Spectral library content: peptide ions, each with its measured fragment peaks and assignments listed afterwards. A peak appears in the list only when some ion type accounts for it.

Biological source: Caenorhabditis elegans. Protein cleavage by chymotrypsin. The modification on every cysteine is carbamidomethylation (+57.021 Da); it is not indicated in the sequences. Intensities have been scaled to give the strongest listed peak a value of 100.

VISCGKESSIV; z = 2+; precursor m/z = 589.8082
118.086 (I=10.9) (y1)
185.165 (I=100.0) (a2)
213.160 (I=30.9) (b2)
231.171 (I=5.5) (y2)
305.092 (I=5.8) (internal SCG)
719.400 (I=6.5) (y7)
861.412 (I=5.6) (b8)
879.421 (I=6.2) (y8)
930.438 (I=7.7) (b9-H2O)
948.448 (I=14.8) (b9)
966.461 (I=27.5) (y9)
Reliability: 99%

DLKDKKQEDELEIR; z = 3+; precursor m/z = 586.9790
175.119 (I=18.8) (y1)
201.124 (I=100.0) (a2)
217.082 (I=4.4) (internal ED-CO)
229.119 (I=7.1) (b2)
242.187 (I=4.5) (internal LK)
243.134 (I=5.6) (internal EL)
244.130 (I=14.7) (internal KD)
245.077 (I=5.4) (internal ED)
257.198 (I=8.5) (internal KK)
271.177 (I=7.1) (y2-NH3)
288.203 (I=69.1) (y2)
357.214 (I=6.1) (b3)
372.225 (I=13.8) (internal KDK)
417.247 (I=23.2) (y3)
472.242 (I=13.9) (b4)
500.321 (I=9.1) (internal KDKK)
530.331 (I=35.9) (y4)
580.977 (I=4.4) (p-H2O^3)
600.337 (I=4.0) (b5)
641.363 (I=9.3) (y5-H2O)
659.374 (I=51.0) (y5)
728.432 (I=6.4) (b6)
756.905 (I=10.7) (y12-H2O^2)
774.401 (I=57.2) (y6)
856.491 (I=5.6) (b7)
885.432 (I=10.5) (y7-H2O)
903.443 (I=60.9) (y7)
985.534 (I=9.5) (b8)
1013.493 (I=21.0) (y8-H2O)
1014.479 (I=21.1) (y8-NH3)
1031.502 (I=61.7) (y8)
1100.561 (I=7.4) (b9)
1159.598 (I=45.8) (y9)
1229.606 (I=4.7) (b10)
1269.680 (I=3.8) (y10-H2O)
1287.694 (I=43.8) (y10)
1384.712 (I=9.4) (y11-H2O)
1402.720 (I=53.3) (y11)
1471.731 (I=5.5) (b12)
1513.799 (I=40.1) (y12-NH3)
1530.816 (I=88.5) (y12)
1626.882 (I=5.4) (y13-NH3)
1643.901 (I=30.5) (y13)
Reliability: 99%

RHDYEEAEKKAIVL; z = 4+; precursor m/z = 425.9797
147.588 (I=11.5) (b2^2)
205.101 (I=28.4) (b3^2)
286.633 (I=18.4) (b4^2)
294.168 (I=17.5) (b2)
409.195 (I=100.0) (b3)
544.263 (I=20.8) (a4)
572.260 (I=27.3) (b4)
701.301 (I=73.8) (b5)
830.343 (I=59.1) (b6)
901.377 (I=10.6) (b7)
1030.421 (I=27.2) (b8)
1158.516 (I=11.3) (b9)
1268.600 (I=10.3) (b10-H2O)
1357.651 (I=23.3) (b11)
Reliability: 99%

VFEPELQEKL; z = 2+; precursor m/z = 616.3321
120.080 (I=50.0) (Imm-F)
199.108 (I=6.0) (internal EP-CO)
209.093 (I=5.6) (internal EP-H2O)
219.149 (I=100.0) (a2)
227.103 (I=17.2) (internal EP)
247.144 (I=50.8) (b2)
249.124 (I=4.7) (internal FE-CO)
258.109 (I=8.5) (internal QE)
260.197 (I=9.5) (y2)
277.119 (I=16.9) (internal FE)
340.186 (I=7.6) (internal PEL)
368.194 (I=5.7) (internal QEK-H2O)
371.193 (I=9.3) (internal ELQ)
386.203 (I=5.9) (internal QEK)
389.239 (I=5.1) (y3)
428.744 (I=11.1) (y7^2)
468.247 (I=21.0) (internal PELQ)
499.289 (I=9.4) (y4-H2O)
500.272 (I=8.5) (y4-NH3)
517.300 (I=10.0) (y4)
597.290 (I=19.2) (internal PELQE)
630.384 (I=11.8) (y5)
725.386 (I=13.8) (internal PELQEK)
856.480 (I=67.2) (y7)
967.515 (I=18.5) (y8-H2O)
985.525 (I=12.8) (y8)
1132.593 (I=8.4) (y9)
Reliability: 99%